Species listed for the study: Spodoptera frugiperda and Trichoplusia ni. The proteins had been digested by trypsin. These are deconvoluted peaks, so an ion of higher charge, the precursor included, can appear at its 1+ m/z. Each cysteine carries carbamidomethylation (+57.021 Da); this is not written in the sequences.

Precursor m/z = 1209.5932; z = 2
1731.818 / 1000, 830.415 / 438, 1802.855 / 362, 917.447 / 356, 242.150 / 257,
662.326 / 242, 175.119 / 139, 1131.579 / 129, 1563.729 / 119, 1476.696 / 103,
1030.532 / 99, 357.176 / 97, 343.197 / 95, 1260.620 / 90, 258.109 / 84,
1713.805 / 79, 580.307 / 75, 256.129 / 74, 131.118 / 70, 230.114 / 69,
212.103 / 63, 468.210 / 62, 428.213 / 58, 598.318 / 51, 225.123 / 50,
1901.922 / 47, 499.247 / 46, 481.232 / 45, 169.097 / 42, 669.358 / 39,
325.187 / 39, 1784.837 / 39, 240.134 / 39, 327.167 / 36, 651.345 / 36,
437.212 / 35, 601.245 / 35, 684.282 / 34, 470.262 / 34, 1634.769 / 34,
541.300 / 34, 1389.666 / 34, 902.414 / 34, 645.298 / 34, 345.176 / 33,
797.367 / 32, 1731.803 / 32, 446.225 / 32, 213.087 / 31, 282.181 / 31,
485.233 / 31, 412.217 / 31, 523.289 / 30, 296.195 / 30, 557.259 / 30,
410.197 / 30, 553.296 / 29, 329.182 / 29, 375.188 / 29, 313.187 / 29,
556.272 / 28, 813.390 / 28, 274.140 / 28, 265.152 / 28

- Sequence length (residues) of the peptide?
  Residue count: 23.

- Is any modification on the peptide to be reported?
  No modification to report.

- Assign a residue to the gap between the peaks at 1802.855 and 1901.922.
  The separation is 99.067, consistent with valine (V) at residue mass 99.068.

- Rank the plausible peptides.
  LQTSSVAPASSEETLSPAPQFDR (confident)

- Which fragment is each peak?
  169.097 -> internal AP; 175.119 -> y1; 212.103 -> internal QT-H2O; 225.123 -> b2-NH3; 230.114 -> internal QT; 240.134 -> internal APA; 242.150 -> b2; 256.129 -> internal PAS; 274.140 -> internal SSV; 325.187 -> b3-H2O; 327.167 -> internal APAS; 343.197 -> b3; 345.176 -> internal SSVA; 375.188 -> internal TSSV; 412.217 -> b4-H2O; 437.212 -> y3; 499.247 -> b5-H2O; 598.318 -> b6-H2O; 601.245 -> internal PASSEE; 645.298 -> y5-NH3; 662.326 -> y5; 669.358 -> b7-H2O; 813.390 -> y7-NH3; 830.415 -> y7; 917.447 -> y8; 1030.532 -> y9; 1131.579 -> y10; 1260.620 -> y11; 1389.666 -> y12; 1476.696 -> y13; 1563.729 -> y14; 1634.769 -> y15; 1713.805 -> y16-H2O; 1731.818 -> y16; 1784.837 -> y17-H2O; 1802.855 -> y17; 1901.922 -> y18

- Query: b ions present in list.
  b2 and b3.

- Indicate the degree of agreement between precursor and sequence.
  m/z (calc) = 1209.5928; error = +0.3 ppm.

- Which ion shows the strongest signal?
  The signal at m/z 1731.818 corresponds to y16, namely the last 16 residues (PASSEETLSPAPQFDR), charge 1+.